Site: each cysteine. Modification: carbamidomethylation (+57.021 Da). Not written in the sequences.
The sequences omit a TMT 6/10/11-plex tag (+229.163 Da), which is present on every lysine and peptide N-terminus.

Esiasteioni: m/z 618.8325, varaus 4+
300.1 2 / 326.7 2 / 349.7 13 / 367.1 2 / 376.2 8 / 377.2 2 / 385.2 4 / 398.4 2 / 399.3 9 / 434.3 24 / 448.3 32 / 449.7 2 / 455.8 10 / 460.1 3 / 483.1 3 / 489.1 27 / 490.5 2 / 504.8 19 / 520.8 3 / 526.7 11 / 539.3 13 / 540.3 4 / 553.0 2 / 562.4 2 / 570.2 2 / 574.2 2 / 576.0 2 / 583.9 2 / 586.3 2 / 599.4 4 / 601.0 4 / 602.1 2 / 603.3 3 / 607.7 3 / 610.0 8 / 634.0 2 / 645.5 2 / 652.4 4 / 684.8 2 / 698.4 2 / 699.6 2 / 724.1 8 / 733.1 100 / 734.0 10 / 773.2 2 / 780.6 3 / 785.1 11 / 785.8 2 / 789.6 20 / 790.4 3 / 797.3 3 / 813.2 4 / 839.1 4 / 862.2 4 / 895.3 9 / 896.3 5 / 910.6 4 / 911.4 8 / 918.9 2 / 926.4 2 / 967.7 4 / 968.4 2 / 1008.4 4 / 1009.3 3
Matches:
1. HYS[Phospho]VVLPTVSHSGFLYK: 99%
Precursor mass error: -0.4 ppm
Matched intensity: 62%
Backbone bonds with an ion: 6 of 16
Protein: Arf-GAP with Rho-GAP domain, ANK repeat and PH domain-containing protein 1 (ARAP1, Q96P48)
Protein's organism: Homo sapiens
Precursor neutral mass: 2471.301 Da
Residues the ladder does not order: H1-V4, P7-F14
Fragment ions:
ion	m/z
y1	376.2
y1 isotope	377.2
b5-H3PO4++	399.3
b5++	448.3
b6-H3PO4++	455.8
y11+++	489.1
y12+++	526.7
y2	539.3
y2 isotope	540.3
b3-H3PO4	599.4
y3	652.4
y11++	733.1
y12++	789.6
b5-H3PO4	797.3
y13++	839.1
b14-H3PO4++	862.2
b5	895.3
b5 isotope	896.3
b6-H3PO4	910.6
b14++	911.4
b6	1008.4
b6 isotope	1009.3

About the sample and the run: The sample derives from Homo sapiens. Experimental condition: material: liver biopsy; clinical group: chronic hepatitis C virus infection; treatment: before and after direct-acting antiviral therapy mixed in TMT plex. Spectra were acquired on Orbitrap Fusion. Expect fragment mass errors of up to 0.5 m/z.